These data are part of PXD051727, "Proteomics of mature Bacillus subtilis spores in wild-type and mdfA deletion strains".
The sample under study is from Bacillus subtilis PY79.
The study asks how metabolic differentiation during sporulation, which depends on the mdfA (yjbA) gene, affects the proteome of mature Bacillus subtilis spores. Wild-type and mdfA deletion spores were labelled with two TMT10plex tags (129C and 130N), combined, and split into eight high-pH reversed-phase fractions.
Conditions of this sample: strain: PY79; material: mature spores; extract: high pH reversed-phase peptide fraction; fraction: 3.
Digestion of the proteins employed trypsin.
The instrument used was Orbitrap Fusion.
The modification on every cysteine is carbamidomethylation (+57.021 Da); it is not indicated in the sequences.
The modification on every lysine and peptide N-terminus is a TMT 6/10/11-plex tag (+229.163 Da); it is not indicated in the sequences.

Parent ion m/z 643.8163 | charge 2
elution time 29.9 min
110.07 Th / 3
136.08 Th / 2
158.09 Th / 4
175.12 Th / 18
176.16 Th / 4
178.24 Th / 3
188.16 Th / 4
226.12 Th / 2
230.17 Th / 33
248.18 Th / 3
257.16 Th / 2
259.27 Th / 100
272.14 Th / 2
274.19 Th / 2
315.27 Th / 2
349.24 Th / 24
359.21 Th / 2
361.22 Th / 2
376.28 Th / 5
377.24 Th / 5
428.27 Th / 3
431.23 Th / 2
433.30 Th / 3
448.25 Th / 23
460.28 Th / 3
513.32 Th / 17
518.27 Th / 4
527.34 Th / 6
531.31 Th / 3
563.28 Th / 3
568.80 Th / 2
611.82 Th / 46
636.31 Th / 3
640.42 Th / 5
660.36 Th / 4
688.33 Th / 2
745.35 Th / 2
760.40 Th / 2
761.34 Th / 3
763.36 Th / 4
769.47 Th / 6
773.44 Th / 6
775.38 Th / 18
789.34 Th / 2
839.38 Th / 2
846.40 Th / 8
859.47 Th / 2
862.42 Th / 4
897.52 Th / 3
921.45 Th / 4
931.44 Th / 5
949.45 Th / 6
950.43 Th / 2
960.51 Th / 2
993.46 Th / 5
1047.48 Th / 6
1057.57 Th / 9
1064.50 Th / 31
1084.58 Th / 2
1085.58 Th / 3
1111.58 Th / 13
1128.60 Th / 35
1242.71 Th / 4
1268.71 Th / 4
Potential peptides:
1. FM[Oxidation]AEDSSVR [0.99]
PTMs: oxidation on M2
Precursor error: +0.4 ppm
Intensity explained: 40%
Protein match: Surfactin synthase subunit 2 (srfAB, Q04747)
Species: Bacillus subtilis
Observed mass: 1285.618 Da
Annotation:
110.07 Th / 3 "n/a"
136.08 Th / 2 "n/a"
158.09 Th / 4 "y1-NH3"
175.12 Th / 18 "y1"
176.16 Th / 4 "n/a"
178.24 Th / 3 "n/a"
188.16 Th / 4 "n/a"
226.12 Th / 2 "n/a"
230.17 Th / 33 "whole tag"
248.18 Th / 3 "n/a"
257.16 Th / 2 "y2-NH3"
259.27 Th / 100 "n/a"
272.14 Th / 2 "n/a"
274.19 Th / 2 "y2"
315.27 Th / 2 "n/a"
349.24 Th / 24 "a1"
359.21 Th / 2 "n/a"
361.22 Th / 2 "y3"
376.28 Th / 5 "n/a"
377.24 Th / 5 "b1"
428.27 Th / 3 "n/a"
431.23 Th / 2 "y4-NH3"
433.30 Th / 3 "n/a"
448.25 Th / 23 "y4"
460.28 Th / 3 "b2-CH4SO"
513.32 Th / 17 "n/a"
518.27 Th / 4 "n/a"
527.34 Th / 6 "n/a"
531.31 Th / 3 "b3-CH4SO"
563.28 Th / 3 "y5"
568.80 Th / 2 "n/a"
611.82 Th / 46 "parent-CH4SO(2+)"
636.31 Th / 3 "n/a"
640.42 Th / 5 "n/a"
660.36 Th / 4 "b4-CH4SO"
688.33 Th / 2 "n/a"
745.35 Th / 2 "y7-H2O"
760.40 Th / 2 "n/a"
761.34 Th / 3 "n/a"
763.36 Th / 4 "y7"
769.47 Th / 6 "n/a"
773.44 Th / 6 "n/a"
775.38 Th / 18 "b5-CH4SO"
789.34 Th / 2 "n/a"
839.38 Th / 2 "b5"
846.40 Th / 8 "y8-CH4SO"
859.47 Th / 2 "n/a"
862.42 Th / 4 "b6-CH4SO"
897.52 Th / 3 "n/a"
921.45 Th / 4 "n/a"
931.44 Th / 5 "n/a"
949.45 Th / 6 "b7-CH4SO"
950.43 Th / 2 "n/a"
960.51 Th / 2 "n/a"
993.46 Th / 5 "n/a"
1047.48 Th / 6 "n/a"
1057.57 Th / 9 "n/a"
1064.50 Th / 31 "n/a"
1084.58 Th / 2 "n/a"
1085.58 Th / 3 "n/a"
1111.58 Th / 13 "n/a"
1128.60 Th / 35 "n/a"
1242.71 Th / 4 "n/a"
1268.71 Th / 4 "n/a"